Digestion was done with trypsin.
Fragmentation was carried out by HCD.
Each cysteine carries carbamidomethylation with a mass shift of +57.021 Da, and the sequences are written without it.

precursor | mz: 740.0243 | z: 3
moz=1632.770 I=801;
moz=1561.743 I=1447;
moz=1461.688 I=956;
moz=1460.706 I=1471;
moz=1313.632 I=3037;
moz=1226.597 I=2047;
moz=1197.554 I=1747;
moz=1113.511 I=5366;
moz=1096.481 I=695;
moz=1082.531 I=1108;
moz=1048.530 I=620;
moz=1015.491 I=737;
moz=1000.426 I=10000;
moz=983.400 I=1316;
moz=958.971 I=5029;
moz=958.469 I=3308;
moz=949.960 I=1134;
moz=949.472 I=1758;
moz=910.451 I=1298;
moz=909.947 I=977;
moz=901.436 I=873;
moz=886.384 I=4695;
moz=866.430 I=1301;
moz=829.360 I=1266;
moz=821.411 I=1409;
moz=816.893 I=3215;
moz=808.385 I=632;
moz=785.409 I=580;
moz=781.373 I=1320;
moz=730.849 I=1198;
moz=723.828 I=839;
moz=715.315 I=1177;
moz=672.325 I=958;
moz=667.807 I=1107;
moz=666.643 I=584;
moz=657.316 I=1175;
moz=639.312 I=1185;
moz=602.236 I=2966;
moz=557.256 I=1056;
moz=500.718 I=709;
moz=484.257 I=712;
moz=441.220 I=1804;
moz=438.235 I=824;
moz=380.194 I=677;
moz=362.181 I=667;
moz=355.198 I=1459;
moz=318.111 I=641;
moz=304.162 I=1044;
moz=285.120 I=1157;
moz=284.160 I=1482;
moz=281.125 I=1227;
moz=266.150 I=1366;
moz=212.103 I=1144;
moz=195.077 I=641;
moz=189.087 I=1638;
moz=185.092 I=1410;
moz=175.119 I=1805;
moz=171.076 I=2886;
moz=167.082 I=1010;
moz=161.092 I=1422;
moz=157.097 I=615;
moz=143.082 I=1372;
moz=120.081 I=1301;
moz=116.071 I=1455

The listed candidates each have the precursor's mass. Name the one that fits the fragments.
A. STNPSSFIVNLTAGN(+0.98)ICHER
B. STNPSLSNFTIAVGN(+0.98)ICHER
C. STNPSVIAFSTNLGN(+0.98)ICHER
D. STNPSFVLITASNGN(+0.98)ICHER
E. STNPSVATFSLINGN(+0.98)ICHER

Choice E (STNPSVATFSLINGN(+0.98)ICHER). Match counts for b and y ions: 10 for A, 10 for B, 14 for C, 12 for D and 23 for E.

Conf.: firm
Interpreted peaks:
175.119: y1
304.162: y2
441.220: y3
829.360: y6
886.384: y7
1000.426: y8
500.718: y8^2
1113.511: y9
557.256: y9^2
1226.597: y10
1313.632: y11
1460.706: y12
730.849: y12^2
1561.743: y13
781.373: y13^2
1632.770: y14
816.893: y14^2
866.430: y15^2
909.947: y16^2
958.469: y17^2
1015.491: y18^2
189.087: b2
657.316: b7
983.400: y8-NH3
1096.481: y9-NH3
808.385: y14-NH3^2
901.436: y16-NH3^2
949.472: y17-H2O^2
949.960: y17-NH3^2
171.076: b2-H2O
285.120: b3-H2O
639.312: b7-H2O
161.092: a2
157.097: int PS-CO
167.082: int PS-H2O
185.092: int PS
212.103: int NP
266.150: int PSV-H2O
284.160: int PSV
355.198: int PSVA
120.081: imm F
910.451: y16^2 M+1
958.971: y17^2 M+1